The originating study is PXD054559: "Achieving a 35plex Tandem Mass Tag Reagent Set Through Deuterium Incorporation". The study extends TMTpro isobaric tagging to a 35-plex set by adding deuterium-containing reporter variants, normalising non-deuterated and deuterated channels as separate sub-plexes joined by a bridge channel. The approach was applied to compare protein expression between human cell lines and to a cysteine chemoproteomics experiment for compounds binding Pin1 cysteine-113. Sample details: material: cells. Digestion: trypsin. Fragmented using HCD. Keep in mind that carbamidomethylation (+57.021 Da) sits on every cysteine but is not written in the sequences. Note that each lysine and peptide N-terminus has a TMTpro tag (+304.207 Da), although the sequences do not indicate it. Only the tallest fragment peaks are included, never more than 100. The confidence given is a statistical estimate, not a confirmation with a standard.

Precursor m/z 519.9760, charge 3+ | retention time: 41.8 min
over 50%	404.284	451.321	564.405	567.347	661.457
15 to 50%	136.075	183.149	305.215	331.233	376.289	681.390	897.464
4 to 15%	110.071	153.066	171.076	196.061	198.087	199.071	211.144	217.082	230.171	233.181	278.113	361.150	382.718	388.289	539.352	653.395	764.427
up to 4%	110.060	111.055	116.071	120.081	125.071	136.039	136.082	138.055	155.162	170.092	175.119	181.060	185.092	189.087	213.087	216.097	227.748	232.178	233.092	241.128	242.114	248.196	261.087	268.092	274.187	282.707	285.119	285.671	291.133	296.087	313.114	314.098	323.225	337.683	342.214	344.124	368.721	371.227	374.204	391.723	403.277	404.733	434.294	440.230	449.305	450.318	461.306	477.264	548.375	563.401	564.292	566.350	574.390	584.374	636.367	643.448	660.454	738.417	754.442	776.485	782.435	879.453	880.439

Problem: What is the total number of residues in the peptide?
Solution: 8 residues long.

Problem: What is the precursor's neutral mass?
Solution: First m/z − 1.00728, then × 3: 1556.906 Da.

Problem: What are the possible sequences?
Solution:
1. VYNTDPLK (confidence 0.99)

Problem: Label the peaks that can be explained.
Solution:
imm. Y: 136.08
int PL-CO: 183.15
int DP-CO: 185.09
int TD-CO: 189.09
int NT-H2O: 198.09
int TD-H2O: 199.07
int PL: 211.14
int DP: 213.09
int NT: 216.10
int TD: 217.08
int YN: 278.11
y2(2+): 282.71
cleaved tag: 305.22
y3(2+): 331.23
a1: 376.29
b1: 404.28
y1-NH3: 434.29
y1: 451.32
a2: 539.35
y2: 564.41
b2: 567.35
y3-H2O: 643.45
a3: 653.40
y3: 661.46
b3: 681.39
a4: 754.44
b4-H2O: 764.43
y4: 776.49
b4: 782.44
b5-H2O: 879.45
b5-NH3: 880.44
b5: 897.46